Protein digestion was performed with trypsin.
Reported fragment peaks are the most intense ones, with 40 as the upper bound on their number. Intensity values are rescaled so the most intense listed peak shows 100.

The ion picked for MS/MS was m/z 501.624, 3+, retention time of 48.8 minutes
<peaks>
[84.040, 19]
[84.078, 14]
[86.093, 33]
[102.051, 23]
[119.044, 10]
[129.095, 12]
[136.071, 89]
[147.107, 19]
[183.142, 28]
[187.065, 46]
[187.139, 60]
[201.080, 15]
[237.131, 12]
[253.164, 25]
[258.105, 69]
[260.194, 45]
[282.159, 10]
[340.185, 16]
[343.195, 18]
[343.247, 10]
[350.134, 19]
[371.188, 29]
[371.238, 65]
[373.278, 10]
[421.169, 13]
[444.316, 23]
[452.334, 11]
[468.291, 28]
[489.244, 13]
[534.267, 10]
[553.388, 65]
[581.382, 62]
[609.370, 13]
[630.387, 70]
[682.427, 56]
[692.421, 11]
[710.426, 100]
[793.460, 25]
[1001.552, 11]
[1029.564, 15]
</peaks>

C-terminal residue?
K = lysine.

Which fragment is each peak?
147.107 [y(1)], 260.194 [y(2)], 373.278 [y(3)], 187.139 [y(3)^2+], 444.316 [y(4)], 630.387 [y(6)], 793.460 [y(7)], 371.238 [b(3)], 468.291 [b(4)], 581.382 [b(5)], 710.426 [b(6)], 692.421 [b(6)-H2O], 343.247 [a(3)], 553.388 [a(5)], 682.427 [a(6)], 258.105 [int. GEA], 340.185 [int. PLE], 350.134 [int. EYG], 371.188 [int. GEAL], 421.169 [int. YGEA], 84.078 [K-NH3 immonium]

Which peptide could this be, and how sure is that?
* TLRPLEYGEALLK - 0.99